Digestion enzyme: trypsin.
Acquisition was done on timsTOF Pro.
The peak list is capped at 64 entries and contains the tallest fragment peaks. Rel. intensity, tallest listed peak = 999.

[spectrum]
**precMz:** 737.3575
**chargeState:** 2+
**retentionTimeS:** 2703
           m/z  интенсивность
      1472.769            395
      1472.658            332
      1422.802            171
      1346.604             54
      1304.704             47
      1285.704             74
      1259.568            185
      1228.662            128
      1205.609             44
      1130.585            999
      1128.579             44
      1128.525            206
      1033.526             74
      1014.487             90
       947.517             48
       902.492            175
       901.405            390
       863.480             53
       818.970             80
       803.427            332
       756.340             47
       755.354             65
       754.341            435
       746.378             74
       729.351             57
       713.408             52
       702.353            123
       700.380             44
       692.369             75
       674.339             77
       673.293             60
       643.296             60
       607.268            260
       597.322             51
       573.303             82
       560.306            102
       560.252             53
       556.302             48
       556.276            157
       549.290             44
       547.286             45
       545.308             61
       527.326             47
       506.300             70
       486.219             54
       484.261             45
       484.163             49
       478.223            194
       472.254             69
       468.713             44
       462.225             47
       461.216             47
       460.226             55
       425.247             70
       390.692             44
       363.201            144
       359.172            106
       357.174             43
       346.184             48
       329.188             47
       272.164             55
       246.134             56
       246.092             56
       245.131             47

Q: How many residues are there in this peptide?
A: Residue count: 12.

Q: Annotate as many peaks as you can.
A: y3 +STR = 363.201 | y4 +N(deam) = 478.223 | y5 +E = 607.268 | y6 +F = 754.341 | y7 +F = 901.405 | y8 +L = 1014.487 | y9 +N = 1128.525 | y10 +M = 1259.568 | b3 +TLM = 346.184 | b4 +N = 460.226 | b5 +L = 573.303 | b5-NH3 = 556.276 | b6-H2O = 702.353 | a5 = 545.308 | int. LMN = 359.172

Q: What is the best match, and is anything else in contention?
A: TLMNLFFEN(deam)STR
Probability correct: 0.99